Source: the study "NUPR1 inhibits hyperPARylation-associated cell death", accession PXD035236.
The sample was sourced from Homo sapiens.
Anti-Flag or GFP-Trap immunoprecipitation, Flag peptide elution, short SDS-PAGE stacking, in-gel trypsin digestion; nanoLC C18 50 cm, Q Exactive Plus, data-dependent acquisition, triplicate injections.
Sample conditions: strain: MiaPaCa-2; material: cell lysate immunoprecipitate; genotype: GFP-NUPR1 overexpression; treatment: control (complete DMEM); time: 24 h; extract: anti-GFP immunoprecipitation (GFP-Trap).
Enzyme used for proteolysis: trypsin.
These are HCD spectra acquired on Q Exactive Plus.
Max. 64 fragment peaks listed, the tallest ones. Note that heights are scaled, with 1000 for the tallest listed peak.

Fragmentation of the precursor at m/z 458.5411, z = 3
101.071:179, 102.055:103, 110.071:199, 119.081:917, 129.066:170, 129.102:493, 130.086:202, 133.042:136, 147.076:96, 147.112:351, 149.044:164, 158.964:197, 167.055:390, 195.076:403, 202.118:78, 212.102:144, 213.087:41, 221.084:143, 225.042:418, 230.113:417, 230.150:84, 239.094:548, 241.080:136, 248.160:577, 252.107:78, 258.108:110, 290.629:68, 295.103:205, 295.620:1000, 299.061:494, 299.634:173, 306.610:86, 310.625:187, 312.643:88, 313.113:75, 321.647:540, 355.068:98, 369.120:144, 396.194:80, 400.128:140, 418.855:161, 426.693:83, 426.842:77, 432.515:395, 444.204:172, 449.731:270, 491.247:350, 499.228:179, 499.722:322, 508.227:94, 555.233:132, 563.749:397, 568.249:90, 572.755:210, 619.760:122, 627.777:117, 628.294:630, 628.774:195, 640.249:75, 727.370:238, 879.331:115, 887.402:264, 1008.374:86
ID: TQEQC(cam)VHNETK - 0.99
Modifications: carbamidomethylation on C5; Chemical formula: C54H88N18O22S; Calculated monoisotopic mass: 1372.6041 Da; Backbone bonds with an ion: 6 of 10; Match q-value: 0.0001; Source protein: Dynamin-like GTPase OPA1, mitochondrial (OPA1, O60313); Species: Homo sapiens; Precursor neutral mass: 1372.601 Da; Order not fixed by the main ion series: T1-Q2, E3-Q4, V6-H7, N8-E9
Fragment ions: 248.160 = y2, 129.102 = y1-H2O, 230.113 = b2, 563.749 = y9-H2O++, 147.112 = y1, 491.247 = y4, 499.722 = y8-NH3++, 887.402 = y7, 727.370 = y6, 572.755 = y9++, 130.086 = y1-NH3, 110.071 = immonium H, 101.071 = immonium Q, 499.228 = y8-H2O++, 444.204 = y7++, 212.102 = b2-H2O, 133.042 = immonium C(cam), 627.777 = y10-H2O++, 102.055 = immonium E, 230.150 = y2-H2O, 202.118 = a2, 213.087 = b2-NH3